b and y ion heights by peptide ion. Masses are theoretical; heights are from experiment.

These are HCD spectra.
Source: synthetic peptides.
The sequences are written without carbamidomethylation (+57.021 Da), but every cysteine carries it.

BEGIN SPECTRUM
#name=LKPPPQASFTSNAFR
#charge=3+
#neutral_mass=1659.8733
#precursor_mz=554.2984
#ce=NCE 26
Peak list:
175.119 ... 30 y1
242.186 ... 270 b2
322.187 ... 20 y2
331.205 ... 20 b6 2+
348.177 ... 20 y6 2+
366.724 ... 40 b7 2+
393.224 ... 40 y3
410.240 ... 20 b8 2+
421.711 ... 10 y7 2+
507.267 ... 80 y4
594.299 ... 200 y5
613.302 ... 80 y11 2+
661.403 ... 20 b6
661.828 ... 200 y12 2+
695.347 ... 230 y6
710.354 ... 999 y13 2+
774.402 ... 30 y14 2+
819.472 ... 30 b8
842.416 ... 110 y7
929.448 ... 80 y8
966.541 ... 20 b9
1000.485 ... 70 y9
1225.596 ... 30 y11
END SPECTRUM

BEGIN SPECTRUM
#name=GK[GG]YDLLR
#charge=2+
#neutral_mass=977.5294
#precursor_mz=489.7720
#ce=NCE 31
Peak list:
175.119 ... 80 y1
288.203 ... 50 y2
300.167 ... 80 b2
401.287 ... 150 y3
461.261 ... 130 y6 2+
463.230 ... 20 b3
516.314 ... 220 y4
679.377 ... 999 y5
END SPECTRUM

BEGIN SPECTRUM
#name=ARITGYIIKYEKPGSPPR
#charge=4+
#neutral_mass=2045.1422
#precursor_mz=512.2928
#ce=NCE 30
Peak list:
175.119 ... 80 y1
185.116 ... 50 y3 2+
228.146 ... 20 b2
228.632 ... 10 y4 2+
272.172 ... 60 y2
305.669 ... 939 y6 2+
331.685 ... 70 b6 2+
369.224 ... 320 y3
369.716 ... 150 y7 2+
386.880 ... 250 y10 3+
388.227 ... 50 b7 2+
424.575 ... 220 y11 3+
434.238 ... 50 y8 2+
442.277 ... 20 b4
444.769 ... 10 b8 2+
456.257 ... 160 y4
462.270 ... 90 y12 3+
479.614 ... 10 b12 3+
499.299 ... 230 b5
511.964 ... 240 b13 3+
513.278 ... 410 y5
515.769 ... 829 y9 2+
516.624 ... 20 y13 3+
530.972 ... 30 b14 3+
535.631 ... 20 y14 3+
559.982 ... 40 b15 3+
569.314 ... 20 y15 3+
579.817 ... 999 y10 2+
590.348 ... 70 b10 2+
592.333 ... 30 b16 3+
607.009 ... 30 y16 3+
610.331 ... 719 y6
636.359 ... 450 y11 2+
654.869 ... 110 b11 2+
662.362 ... 769 b6
692.901 ... 50 y12 2+
718.917 ... 210 b12 2+
738.426 ... 60 y7
775.446 ... 519 b7
839.470 ... 10 b15 2+
867.468 ... 40 y8
888.530 ... 220 b8
1016.625 ... 40 b9
1030.532 ... 60 y9
1179.688 ... 10 b10
1308.731 ... 10 b11
END SPECTRUM

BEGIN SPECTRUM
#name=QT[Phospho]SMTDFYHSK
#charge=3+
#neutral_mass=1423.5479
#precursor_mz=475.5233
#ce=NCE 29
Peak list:
147.113 ... 140 y1
186.106 ... 90 y3 2+
234.145 ... 410 y2
267.637 ... 140 y4 2+
310.080 ... 70 b2
341.171 ... 609 y5 2+
371.204 ... 779 y3
397.112 ... 70 b3
398.685 ... 330 y6 2+
449.209 ... 639 y7 2+
514.729 ... 290 y8 2+
528.152 ... 80 b4
534.267 ... 999 y4
558.245 ... 130 y9 2+
681.336 ... 769 y5
744.227 ... 60 b6
796.362 ... 599 y6
897.410 ... 629 y7
1028.451 ... 30 y8
END SPECTRUM

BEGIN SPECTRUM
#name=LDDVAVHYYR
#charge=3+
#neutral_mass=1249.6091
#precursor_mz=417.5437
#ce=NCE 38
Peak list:
175.119 ... 470 y1
229.118 ... 100 b2
319.656 ... 999 y4 2+
338.182 ... 310 y2
344.145 ... 40 b3
369.190 ... 110 y5 2+
404.709 ... 100 y6 2+
454.243 ... 30 y7 2+
501.246 ... 759 y3
638.305 ... 919 y4
737.373 ... 400 y5
808.410 ... 559 y6
907.478 ... 50 y7
END SPECTRUM

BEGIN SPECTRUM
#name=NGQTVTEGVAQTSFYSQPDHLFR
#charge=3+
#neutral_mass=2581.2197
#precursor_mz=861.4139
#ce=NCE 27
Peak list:
172.072 ... 47 b2
175.119 ... 47 y1
300.130 ... 294 b3
322.187 ... 35 y2
401.178 ... 188 b4
500.246 ... 71 b5
572.330 ... 153 y4
687.357 ... 71 y5
730.337 ... 71 b7
784.410 ... 494 y6
813.389 ... 59 y13 2+
848.908 ... 423 y14 2+
898.442 ... 141 y15 2+
912.469 ... 47 y7
926.952 ... 646 y16 2+
991.474 ... 212 y17 2+
999.501 ... 270 y8
1041.998 ... 999 y18 2+
1091.532 ... 529 y19 2+
1142.056 ... 588 y20 2+
1162.564 ... 165 y9
1234.596 ... 59 y22 2+
1309.632 ... 47 y10
1396.664 ... 59 y11
1497.712 ... 129 y12
END SPECTRUM

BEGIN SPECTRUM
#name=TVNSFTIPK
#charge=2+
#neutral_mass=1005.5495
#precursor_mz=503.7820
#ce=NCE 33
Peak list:
147.113 ... 100 y1
201.123 ... 420 b2
244.166 ... 999 y2
315.166 ... 50 b3
357.250 ... 100 y3
402.198 ... 20 b4
458.297 ... 80 y4
605.366 ... 90 y5
692.398 ... 160 y6
806.441 ... 709 y7
905.509 ... 30 y8
END SPECTRUM